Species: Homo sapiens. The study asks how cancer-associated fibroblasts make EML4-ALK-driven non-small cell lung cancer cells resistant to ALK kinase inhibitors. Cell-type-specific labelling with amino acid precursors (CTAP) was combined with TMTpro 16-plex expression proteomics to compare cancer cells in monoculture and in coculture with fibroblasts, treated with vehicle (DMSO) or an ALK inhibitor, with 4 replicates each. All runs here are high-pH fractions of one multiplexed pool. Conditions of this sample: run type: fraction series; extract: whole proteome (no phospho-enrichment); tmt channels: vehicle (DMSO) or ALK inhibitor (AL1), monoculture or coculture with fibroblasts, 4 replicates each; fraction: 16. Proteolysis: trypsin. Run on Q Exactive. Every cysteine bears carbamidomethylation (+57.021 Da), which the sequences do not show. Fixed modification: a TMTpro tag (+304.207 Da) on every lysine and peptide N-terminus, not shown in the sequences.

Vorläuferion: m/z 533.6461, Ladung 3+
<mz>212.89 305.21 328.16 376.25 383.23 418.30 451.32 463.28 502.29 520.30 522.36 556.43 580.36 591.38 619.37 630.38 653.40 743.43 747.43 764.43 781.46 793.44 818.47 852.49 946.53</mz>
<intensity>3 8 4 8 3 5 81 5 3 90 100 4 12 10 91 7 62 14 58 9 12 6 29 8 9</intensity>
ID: ASGVQAQMAK (firm, 99%)
Molecular formula: C56[13C]14H121N15[15N]4O20S
Mass error: +3.6 ppm
Intensity explained: 91%
Bond coverage: 9 of 9
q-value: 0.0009
Fragment matches:
451.32	y1
522.36	y2
653.40	y3
781.46	y4
852.49	y5
376.25	b1
463.28	b2
520.30	b3
619.37	b4
747.43	b5
818.47	b6
946.53	b7
764.43	y4-NH3
502.29	b3-H2O
591.38	a4
328.16	int(QAQ)
305.21	cleaved tag